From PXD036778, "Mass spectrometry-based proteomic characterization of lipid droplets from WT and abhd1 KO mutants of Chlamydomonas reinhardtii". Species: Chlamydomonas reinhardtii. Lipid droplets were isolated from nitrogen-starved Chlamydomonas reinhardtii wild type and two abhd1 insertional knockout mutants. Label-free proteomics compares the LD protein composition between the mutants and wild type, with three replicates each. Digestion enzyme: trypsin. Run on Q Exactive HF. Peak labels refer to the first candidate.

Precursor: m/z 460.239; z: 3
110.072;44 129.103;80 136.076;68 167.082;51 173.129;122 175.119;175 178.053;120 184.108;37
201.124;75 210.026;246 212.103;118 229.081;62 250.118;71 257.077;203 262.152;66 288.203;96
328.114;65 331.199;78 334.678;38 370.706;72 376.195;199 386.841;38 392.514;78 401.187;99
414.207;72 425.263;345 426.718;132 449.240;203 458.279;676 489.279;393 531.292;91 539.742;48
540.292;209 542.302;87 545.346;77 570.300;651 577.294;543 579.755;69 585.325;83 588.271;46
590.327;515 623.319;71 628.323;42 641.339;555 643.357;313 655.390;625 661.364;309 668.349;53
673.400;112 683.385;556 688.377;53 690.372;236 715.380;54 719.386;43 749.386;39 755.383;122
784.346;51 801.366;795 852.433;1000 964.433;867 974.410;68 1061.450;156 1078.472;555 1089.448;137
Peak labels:
- immonium H, 110.072
- y1, 175.119
- y5++, 334.678
- y7++, 426.718
- y4, 531.292
- y5, 668.349
- y6, 755.383
- y7, 852.433
Assignment: APTGSLPSHLQDR
Est. probability: 90%
Close rivals: nothing close
Modified residues: none
Calculated monoisotopic mass: 1377.7001 Da
Bonds covered: 5 of 12
Taxon: Chlamydomonas reinhardtii
Observed mass: 1377.695 Da
Stretches of unproven order: A1-L6, L10-D12